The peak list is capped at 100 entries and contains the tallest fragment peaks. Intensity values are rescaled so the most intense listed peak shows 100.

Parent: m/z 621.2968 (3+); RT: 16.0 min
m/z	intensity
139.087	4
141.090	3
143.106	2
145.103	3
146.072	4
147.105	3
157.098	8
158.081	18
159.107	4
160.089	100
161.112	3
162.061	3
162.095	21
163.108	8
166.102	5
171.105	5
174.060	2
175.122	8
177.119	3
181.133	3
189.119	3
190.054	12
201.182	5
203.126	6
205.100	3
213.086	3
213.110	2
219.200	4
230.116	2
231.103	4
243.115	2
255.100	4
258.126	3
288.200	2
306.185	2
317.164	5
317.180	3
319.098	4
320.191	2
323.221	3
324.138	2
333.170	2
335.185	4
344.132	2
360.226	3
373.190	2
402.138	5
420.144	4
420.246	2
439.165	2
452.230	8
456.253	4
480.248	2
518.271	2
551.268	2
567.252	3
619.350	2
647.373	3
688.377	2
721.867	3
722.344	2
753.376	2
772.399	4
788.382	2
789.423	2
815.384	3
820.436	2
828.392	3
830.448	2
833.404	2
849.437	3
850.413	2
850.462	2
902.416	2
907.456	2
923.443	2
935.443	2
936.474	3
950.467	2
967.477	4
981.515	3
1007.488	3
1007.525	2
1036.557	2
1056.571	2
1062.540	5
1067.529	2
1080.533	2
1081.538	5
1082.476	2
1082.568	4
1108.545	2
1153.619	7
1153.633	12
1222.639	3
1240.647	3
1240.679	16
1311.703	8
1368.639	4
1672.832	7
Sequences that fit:
1. (ac)-M(ox)ETMASPGK(itraq8)DNYR (prob. 99%)
Elemental formula: C70[13C]7H124N21[15N]O27S2
Calculated mass: 1860.8653 Da
Precursor error: +1.8 ppm
Source protein: Importin subunit alpha-7 (Kpna6, O35345)
Species: Mus musculus
Residues the ladder does not order: G8-K9, N11-Y12
Fragment matches: 162.061 -> a1, 175.122 -> y1, 190.054 -> b1, 255.100 -> b2-CH4SO, 319.098 -> b2, 402.138 -> b3-H2O, 420.144 -> b3, 452.230 -> y3, 567.252 -> y4, 721.867 -> y10^2+, 772.399 -> y11^2+, 828.392 -> y12-NH3^2+, 1056.571 -> y6, 1153.633 -> y7, 1222.639 -> y8-H2O, 1240.647 -> y8, 1311.703 -> y9, 1672.832 -> y12

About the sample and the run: Source organism: Mus musculus. Sample conditions: material: cultured fibroblast cells; time: 24 h treatment; medium: DMEM with 10% fetal bovine serum; mixed in run: normal NIH-3T3 and Ras-transformed NIH-3T3 cells treated with vehicle (DMSO), geldanamycin, PU-H71 or pochoxime A. enzyme=trypsin. Instrument = TripleTOF 5600.